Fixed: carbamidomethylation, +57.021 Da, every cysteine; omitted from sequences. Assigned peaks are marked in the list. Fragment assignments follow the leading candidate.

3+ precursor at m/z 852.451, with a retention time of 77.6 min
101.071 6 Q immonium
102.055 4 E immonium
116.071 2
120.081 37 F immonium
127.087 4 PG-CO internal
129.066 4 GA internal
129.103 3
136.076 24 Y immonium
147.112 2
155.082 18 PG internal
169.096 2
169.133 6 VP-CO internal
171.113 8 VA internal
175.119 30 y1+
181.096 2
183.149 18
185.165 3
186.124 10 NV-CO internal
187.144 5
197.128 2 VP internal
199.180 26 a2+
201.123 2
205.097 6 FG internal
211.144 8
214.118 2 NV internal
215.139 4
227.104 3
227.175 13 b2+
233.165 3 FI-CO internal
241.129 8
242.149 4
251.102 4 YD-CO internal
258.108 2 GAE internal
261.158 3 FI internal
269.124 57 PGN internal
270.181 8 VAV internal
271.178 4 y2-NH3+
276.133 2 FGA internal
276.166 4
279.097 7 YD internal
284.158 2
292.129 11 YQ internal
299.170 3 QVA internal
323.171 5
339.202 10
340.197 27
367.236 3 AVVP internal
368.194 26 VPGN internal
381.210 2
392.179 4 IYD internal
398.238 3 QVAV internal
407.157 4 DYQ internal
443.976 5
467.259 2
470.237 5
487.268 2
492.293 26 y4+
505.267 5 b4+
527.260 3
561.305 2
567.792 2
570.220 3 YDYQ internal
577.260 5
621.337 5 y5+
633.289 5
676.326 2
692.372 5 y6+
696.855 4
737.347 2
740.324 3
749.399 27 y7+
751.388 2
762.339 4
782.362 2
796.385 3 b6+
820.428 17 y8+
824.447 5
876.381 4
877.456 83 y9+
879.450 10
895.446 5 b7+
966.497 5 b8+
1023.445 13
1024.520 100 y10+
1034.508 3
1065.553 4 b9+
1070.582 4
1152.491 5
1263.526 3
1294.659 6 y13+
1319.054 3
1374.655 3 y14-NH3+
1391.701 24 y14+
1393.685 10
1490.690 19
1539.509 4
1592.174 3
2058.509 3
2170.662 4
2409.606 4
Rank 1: LIYDYQVAVVPGNVFGAGAEGFIR
Match probability: 99%
Mods: none | Calculated monoisotopic mass: 2554.3220 Da | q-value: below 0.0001 | Stretches of unproven order: Y3-D4, Y5-Q6, G12-V14, G21-I23

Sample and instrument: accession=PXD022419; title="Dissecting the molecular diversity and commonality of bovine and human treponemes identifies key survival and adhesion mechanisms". Sample details: material: cell pellet. The sample was digested using trypsin. Spectra were acquired on Q Exactive.